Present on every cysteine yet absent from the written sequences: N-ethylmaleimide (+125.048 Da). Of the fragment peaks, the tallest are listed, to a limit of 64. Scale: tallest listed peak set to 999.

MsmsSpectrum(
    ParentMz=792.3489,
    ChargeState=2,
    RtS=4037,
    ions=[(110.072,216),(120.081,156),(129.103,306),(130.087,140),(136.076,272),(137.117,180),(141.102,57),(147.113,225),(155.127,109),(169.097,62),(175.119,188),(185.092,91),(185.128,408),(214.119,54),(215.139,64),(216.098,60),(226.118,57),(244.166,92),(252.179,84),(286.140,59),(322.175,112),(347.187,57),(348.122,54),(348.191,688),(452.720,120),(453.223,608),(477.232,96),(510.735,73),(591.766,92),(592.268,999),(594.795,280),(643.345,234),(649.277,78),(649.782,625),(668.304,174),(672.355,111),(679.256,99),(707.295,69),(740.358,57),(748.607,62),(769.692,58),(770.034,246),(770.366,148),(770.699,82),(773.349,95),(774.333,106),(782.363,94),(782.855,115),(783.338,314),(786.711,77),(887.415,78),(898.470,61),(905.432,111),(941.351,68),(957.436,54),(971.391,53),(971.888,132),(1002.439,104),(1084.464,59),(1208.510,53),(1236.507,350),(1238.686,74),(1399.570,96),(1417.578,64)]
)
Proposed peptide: LGDDYDFDR[Label:13C(6)15N(4)]EYR[Label:13C(6)15N(4)]
Match probability: 99%
Modifications: a heavy SILAC label on R9 and a heavy SILAC label on R12
Calculated mass: 1582.6803 Da
Precursor error: +1.9 ppm
Matched intensity: 53%
Backbone bonds with an ion: 9 of 11
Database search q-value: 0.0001
Source protein: Signal recognition particle receptor subunit alpha homolog (SrpRalpha, Q9U5L1)
Order taken from the database: L1-G2, F7-D8
Assigned peaks: 120.08 -> immonium F | 136.08 -> immonium Y | 185.13 -> y1 | 286.14 -> b3 | 348.19 -> y2 | 453.22 -> y6^2 | 477.23 -> y3 | 510.74 -> y7^2 | 592.27 -> y8^2 | 643.35 -> y4 | 649.78 -> y9^2 | 679.26 -> b6 | 707.30 -> y10^2 | 740.36 -> y5-18 | 783.34 -> precursor-18^2 | 905.43 -> y6 | 941.35 -> b8 | 1208.51 -> a10 | 1236.51 -> b10 | 1399.57 -> b11

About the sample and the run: The sample is from Drosophila melanogaster. Conditions of this sample: strain: S2R+; material: cells; silac mix: Hakai knockdown (heavy) vs lacZ control knockdown (light), forward. Protease for the digest: trypsin. The instrument in this experiment was Q Exactive Plus; ions were fragmented by HCD.